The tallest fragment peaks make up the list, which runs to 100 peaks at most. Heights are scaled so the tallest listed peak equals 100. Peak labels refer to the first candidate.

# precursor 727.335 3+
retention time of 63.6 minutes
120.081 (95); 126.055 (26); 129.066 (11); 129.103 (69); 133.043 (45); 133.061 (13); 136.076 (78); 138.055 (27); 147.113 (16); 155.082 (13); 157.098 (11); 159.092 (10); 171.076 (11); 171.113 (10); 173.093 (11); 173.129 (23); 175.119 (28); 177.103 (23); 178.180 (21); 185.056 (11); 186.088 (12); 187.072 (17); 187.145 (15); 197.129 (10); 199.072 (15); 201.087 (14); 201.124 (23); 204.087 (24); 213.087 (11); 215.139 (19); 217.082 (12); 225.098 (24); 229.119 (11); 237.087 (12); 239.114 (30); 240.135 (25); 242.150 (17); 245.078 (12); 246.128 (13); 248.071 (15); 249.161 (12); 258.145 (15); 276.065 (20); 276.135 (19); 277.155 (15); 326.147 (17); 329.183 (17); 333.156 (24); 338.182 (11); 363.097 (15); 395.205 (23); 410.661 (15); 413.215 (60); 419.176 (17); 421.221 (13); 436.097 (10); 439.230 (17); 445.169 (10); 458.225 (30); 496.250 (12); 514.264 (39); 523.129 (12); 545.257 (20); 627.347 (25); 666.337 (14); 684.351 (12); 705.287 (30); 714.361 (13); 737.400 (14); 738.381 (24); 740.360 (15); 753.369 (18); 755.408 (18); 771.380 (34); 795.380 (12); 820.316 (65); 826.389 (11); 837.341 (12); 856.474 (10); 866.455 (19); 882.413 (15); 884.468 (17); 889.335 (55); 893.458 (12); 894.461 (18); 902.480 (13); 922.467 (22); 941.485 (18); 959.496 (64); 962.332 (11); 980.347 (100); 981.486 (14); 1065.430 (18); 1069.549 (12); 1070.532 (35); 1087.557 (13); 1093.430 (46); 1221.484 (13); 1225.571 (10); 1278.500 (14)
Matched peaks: 413.215 y4, 514.264 y5, 627.347 y6, 755.408 y7, 902.480 y8, 959.496 y9, 1087.557 y10, 258.145 b2, 329.183 b3, 458.225 b4, 545.257 b5, 705.287 b6, 820.316 b7, 410.661 b7++, 980.347 b8, 1093.430 b9, 1221.484 b10, 1278.500 b11, 171.113 y2-H2O, 395.205 y4-H2O, 496.250 y5-H2O, 737.400 y7-H2O, 738.381 y7-NH3, 884.468 y8-H2O, 941.485 y9-H2O, 1069.549 y10-H2O, 1070.532 y10-NH3, 240.135 b2-H2O, 962.332 b8-H2O, 1065.430 a9, 173.093 internal-EA-CO, 173.129 internal-SL-CO, 186.088 internal-QG, 187.145 internal-LT-CO, 197.129 internal-LT-H2O, 199.072 internal-ES-H2O, 201.087 internal-EA, 201.124 internal-SL, 215.139 internal-LT, 217.082 internal-ES, 225.098 internal-HS, 239.114 internal-TH, 242.150 internal-LQ, 248.071 internal-SC[+57.0215], 276.065 internal-C[+57.0215]D, 276.135 internal-FQ, 326.147 internal-THS, 333.156 internal-QGF, 338.182 internal-HSL, 363.097 internal-SC[+57.0215]D, 436.097 internal-C[+57.0215]DC[+57.0215], 439.230 internal-LTHS, 523.129 internal-SC[+57.0215]DC[+57.0215], 120.081 imm(F), 133.043 imm(C(cam))
Rank 1: KEAESC[+57.0215]DC[+57.0215]LQGFQLTHSLG (prob. 99%)
Mods: carbamidomethylation on C6 and carbamidomethylation on C8
Calculated monoisotopic mass: 2178.9674 Da
Explained intensity: 61%
Bonds covered: 14 of 18
Measured neutral mass: 2178.983 Da

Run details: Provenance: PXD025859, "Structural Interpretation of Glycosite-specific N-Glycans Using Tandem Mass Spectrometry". Recorded for this sample: organism: Mus musculus; material: brain; treatment: sialidase. The digest was prepared with trypsin. Measured on Orbitrap Fusion Lumos (HCD).